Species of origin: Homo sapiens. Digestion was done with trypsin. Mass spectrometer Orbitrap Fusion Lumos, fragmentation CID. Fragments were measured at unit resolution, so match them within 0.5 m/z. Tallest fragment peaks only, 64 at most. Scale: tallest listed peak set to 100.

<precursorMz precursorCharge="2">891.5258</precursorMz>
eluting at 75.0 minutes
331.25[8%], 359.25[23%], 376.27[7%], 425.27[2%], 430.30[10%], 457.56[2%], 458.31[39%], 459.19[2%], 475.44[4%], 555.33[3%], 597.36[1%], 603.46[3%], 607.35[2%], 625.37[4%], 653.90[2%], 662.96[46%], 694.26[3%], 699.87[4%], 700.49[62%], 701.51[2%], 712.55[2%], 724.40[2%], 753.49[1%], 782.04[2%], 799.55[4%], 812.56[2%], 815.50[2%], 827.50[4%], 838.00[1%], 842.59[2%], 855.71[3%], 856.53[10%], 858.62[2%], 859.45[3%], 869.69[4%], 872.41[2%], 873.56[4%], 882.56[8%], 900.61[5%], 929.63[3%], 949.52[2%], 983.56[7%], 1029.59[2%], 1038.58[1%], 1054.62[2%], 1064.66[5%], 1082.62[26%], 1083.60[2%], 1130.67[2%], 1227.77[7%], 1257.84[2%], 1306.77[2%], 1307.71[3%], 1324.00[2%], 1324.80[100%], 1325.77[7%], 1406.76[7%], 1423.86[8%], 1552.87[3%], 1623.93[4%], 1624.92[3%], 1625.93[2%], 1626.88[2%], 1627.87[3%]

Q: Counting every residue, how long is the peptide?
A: It has 12 residues.

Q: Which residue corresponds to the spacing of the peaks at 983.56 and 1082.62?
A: They sit 99.06 apart, and that matches valine (V) (residue mass 99.07).

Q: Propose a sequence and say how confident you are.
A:
  [TMT6plex]-EVPPTETVPQVK[TMT6plex]: 99%

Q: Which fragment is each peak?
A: y1 at 376.27, y2 at 475.44, y3 at 603.46, y4 at 700.49, y5 at 799.55, y6 at 900.61, y7 at 1029.59, y8 at 1130.67, y9 at 1227.77, y10 at 1324.80, y10^2 at 662.96, y11 at 1423.86, y11^2 at 712.55, b1 at 359.25, b2 at 458.31, b3 at 555.33, b5 at 753.49, b7 at 983.56, b8 at 1082.62, b10 at 1307.71, b11 at 1406.76, y10-18 at 1306.77, b8-18 at 1064.66, a1 at 331.25, a2 at 430.30, a8 at 1054.62, b2 M+1 at 459.19, y4 M+1 at 701.51, b8 M+1 at 1083.60, y10 M+1 at 1325.77

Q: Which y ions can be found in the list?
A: y1, y2, y3, y4, y5, y6, y7, y8, y9, y10 and y11.